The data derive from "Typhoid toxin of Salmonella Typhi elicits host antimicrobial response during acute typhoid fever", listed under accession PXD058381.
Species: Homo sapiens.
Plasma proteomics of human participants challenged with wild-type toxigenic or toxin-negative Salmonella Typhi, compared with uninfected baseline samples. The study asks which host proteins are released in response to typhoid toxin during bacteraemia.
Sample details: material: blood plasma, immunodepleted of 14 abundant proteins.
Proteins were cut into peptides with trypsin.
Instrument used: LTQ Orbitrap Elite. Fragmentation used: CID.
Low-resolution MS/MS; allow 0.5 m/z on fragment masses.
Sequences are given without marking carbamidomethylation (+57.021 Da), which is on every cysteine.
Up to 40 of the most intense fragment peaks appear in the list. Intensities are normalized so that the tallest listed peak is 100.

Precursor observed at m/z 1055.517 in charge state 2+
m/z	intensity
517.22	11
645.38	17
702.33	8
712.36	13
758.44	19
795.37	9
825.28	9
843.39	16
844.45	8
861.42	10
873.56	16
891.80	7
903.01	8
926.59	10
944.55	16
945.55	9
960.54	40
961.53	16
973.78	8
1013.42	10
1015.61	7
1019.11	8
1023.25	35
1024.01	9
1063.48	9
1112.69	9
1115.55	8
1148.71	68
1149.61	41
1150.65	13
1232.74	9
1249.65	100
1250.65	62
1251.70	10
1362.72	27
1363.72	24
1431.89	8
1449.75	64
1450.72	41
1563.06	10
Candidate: YED[Dehydrated]GTLSLTSTSDLQSGIIK [low, 50%]; or YEDGT[Dehydrated]LSLTSTSDLQSGIIK [very low, 30%]; or YE[Dehydrated]DGTLSLTSTSDLQSGIIK [very low, 10%]; or anything else [very low, 10%]
Same sequence; the site is what is uncertain.
Protein match: Apolipoprotein B-100 (APOB, P04114) | Measured neutral mass: 2109.019 Da
Annotation (top candidate): y5 = 517.22 | y6 = 645.38 | y7 = 758.44 | y8 = 873.56 | y9 = 960.54 | y11 = 1148.71 | y12 = 1249.65 | y13 = 1362.72 | y14 = 1449.75 | b8 = 861.42 | y14-H2O = 1431.89 | b8-H2O = 843.39 | b9-H2O = 944.55 | b8-H2O isotope = 844.45 | b9-H2O isotope = 945.55 | y9 isotope = 961.53 | y11 isotope = 1149.61 | y12 isotope = 1250.65 | y13 isotope = 1363.72 | y14 isotope = 1450.72